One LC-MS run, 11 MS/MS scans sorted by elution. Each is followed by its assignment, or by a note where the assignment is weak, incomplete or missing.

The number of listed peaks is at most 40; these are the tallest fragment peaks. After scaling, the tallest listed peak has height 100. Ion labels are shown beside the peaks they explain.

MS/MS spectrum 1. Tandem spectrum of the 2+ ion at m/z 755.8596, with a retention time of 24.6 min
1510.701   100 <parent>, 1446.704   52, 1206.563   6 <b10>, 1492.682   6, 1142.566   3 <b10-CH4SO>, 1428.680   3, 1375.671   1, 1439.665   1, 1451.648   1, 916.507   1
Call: RPGIYRSNM[Oxidation]DGSAA - 60%; alternatively something else - 40%

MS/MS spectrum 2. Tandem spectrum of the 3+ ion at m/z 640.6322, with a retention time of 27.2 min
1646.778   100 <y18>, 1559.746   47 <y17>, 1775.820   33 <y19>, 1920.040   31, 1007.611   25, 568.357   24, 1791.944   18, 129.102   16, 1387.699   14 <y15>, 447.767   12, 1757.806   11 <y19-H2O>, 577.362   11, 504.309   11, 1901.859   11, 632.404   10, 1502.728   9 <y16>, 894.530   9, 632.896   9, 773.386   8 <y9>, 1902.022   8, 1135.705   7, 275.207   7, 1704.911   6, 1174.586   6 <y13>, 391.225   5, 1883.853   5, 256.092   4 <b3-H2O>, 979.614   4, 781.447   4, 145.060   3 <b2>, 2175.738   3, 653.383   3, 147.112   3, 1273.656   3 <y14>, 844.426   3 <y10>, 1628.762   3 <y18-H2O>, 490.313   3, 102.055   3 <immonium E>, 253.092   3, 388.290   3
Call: GSESGDNVRSSAGAVRDAGGA - 90%

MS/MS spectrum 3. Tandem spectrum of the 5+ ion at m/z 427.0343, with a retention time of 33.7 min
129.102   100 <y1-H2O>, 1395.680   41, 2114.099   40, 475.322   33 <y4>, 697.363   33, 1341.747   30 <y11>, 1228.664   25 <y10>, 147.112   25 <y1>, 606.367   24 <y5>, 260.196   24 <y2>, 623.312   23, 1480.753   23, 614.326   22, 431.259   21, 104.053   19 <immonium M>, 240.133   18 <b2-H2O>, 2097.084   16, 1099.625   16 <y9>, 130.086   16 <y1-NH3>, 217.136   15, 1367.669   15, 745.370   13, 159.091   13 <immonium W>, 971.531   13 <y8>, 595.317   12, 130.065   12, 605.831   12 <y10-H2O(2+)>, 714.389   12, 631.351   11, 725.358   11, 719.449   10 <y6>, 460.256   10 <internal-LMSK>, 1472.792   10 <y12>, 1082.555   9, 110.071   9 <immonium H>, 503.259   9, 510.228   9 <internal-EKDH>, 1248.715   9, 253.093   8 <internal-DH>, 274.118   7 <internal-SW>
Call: KEKSWMLEKDHLMSKIK - 99%

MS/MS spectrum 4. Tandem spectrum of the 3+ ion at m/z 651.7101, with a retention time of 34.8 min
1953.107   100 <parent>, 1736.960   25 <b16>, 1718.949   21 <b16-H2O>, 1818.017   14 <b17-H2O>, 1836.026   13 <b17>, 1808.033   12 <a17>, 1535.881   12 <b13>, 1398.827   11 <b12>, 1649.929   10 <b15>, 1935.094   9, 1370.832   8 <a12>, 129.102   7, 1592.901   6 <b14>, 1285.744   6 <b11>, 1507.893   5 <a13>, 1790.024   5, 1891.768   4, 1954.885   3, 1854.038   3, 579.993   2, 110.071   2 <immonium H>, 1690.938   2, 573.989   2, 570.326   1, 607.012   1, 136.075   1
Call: IRRNKFVLSGNLHGGSVV - 90%

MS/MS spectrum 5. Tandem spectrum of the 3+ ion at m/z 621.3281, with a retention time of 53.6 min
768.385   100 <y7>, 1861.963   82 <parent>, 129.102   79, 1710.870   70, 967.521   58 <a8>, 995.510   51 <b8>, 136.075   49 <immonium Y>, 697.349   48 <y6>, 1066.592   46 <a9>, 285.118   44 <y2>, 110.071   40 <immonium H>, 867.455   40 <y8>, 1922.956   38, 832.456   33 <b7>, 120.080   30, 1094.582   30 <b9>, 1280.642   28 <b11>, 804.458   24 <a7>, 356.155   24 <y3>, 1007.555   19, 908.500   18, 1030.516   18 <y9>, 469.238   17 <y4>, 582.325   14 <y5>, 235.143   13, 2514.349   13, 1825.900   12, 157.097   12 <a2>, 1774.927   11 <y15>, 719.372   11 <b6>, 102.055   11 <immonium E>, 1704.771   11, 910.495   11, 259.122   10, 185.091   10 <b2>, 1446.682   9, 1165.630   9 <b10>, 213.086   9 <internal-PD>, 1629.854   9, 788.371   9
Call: SPDKKYIYVADILAHE - 99%

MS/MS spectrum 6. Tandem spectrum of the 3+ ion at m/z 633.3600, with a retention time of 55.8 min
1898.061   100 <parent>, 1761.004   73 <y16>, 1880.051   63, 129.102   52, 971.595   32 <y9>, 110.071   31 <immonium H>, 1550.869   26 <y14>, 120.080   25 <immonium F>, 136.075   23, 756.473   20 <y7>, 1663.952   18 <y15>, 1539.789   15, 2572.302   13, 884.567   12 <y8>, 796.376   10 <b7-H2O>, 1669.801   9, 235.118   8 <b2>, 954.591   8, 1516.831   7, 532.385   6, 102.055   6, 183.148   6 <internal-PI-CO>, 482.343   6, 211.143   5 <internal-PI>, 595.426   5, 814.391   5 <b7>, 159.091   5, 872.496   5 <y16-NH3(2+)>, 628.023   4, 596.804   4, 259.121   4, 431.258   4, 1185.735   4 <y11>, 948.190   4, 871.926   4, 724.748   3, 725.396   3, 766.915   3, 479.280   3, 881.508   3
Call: HPIMSFTISKNGRLALL - 99%

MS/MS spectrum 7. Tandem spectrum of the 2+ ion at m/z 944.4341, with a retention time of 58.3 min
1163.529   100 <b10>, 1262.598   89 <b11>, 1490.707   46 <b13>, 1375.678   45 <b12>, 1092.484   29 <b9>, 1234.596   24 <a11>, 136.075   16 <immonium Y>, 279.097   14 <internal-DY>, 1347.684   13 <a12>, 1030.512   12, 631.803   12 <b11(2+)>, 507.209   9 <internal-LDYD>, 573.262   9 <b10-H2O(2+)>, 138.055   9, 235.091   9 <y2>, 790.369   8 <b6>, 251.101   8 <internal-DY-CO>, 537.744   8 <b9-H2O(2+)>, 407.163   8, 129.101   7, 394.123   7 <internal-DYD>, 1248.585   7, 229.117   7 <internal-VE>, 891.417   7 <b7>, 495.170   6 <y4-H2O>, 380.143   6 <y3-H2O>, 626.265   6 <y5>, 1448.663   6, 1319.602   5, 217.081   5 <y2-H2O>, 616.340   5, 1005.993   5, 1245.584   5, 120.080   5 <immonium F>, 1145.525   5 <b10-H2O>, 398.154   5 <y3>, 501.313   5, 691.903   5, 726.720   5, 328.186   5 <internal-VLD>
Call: EEFRVETSNAVLDYDT - 99%

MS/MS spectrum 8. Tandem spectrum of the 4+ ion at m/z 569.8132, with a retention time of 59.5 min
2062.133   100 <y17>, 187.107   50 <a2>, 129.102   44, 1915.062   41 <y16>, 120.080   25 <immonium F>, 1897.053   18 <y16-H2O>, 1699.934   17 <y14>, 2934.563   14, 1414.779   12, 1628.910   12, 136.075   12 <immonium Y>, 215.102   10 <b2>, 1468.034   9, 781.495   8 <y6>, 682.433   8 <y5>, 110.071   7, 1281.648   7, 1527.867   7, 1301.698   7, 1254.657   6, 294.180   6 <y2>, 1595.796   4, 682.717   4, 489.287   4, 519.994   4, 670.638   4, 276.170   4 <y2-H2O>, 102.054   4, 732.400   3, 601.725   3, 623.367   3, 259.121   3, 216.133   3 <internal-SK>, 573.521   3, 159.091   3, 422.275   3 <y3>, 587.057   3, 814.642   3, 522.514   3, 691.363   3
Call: DVFSKYQLDKDGVVLFKKF - 90%

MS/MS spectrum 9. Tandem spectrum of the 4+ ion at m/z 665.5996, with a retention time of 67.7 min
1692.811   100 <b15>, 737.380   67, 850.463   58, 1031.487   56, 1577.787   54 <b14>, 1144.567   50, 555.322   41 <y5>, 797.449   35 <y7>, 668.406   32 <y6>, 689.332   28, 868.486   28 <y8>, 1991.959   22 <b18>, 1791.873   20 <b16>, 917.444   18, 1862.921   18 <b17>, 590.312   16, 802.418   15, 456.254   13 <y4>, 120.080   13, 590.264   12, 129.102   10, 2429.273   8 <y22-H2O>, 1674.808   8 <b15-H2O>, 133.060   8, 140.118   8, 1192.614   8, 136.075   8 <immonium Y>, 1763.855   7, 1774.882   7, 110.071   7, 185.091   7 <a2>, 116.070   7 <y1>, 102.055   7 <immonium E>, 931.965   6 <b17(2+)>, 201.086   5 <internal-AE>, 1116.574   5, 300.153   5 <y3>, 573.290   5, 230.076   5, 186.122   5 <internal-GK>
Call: DPGSPRYGKYLTLEDVAELVRPSP - 90%
Probable co-eluting peptide: GRNFDVIDNLIFSQEVK/3 at m/z 665.35, with b5 590.264, y5 590.312, b6 689.332, y6 737.380, b7 802.418, y7 850.463, b8 917.444, b9 1031.487, b10 1144.567, y10 1192.614

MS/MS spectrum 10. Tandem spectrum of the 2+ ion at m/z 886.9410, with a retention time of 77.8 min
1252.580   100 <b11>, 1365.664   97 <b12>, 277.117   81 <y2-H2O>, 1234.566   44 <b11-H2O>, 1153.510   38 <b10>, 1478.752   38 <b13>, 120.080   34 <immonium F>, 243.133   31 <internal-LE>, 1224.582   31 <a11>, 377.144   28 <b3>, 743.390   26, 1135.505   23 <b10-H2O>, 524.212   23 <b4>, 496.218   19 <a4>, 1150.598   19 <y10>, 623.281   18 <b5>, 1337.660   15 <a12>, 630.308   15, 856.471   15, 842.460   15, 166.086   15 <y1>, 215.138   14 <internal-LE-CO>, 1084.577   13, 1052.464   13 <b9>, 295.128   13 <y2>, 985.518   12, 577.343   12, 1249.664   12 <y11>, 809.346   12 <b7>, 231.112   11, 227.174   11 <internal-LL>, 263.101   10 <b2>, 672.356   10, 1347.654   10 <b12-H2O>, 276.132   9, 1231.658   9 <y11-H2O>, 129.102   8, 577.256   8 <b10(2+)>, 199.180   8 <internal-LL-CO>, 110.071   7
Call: FDNFVADKDTVLLEF - 99%

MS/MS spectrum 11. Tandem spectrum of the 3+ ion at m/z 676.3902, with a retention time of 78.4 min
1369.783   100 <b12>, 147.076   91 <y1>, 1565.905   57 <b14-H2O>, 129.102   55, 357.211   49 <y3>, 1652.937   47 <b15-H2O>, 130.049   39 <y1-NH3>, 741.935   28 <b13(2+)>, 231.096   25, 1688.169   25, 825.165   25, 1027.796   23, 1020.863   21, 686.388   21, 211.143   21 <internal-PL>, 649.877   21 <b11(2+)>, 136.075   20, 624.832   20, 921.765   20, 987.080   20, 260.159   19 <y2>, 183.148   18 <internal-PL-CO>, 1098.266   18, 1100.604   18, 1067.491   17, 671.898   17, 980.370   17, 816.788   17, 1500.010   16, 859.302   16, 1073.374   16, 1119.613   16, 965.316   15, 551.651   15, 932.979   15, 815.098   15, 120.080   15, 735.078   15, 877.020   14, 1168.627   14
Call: VLKEIRTLVDMALTSPLQ - 90%

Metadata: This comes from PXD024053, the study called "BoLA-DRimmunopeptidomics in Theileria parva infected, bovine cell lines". Species sampled: Bos taurus. A protease was not used on the sample before the peptides were measured.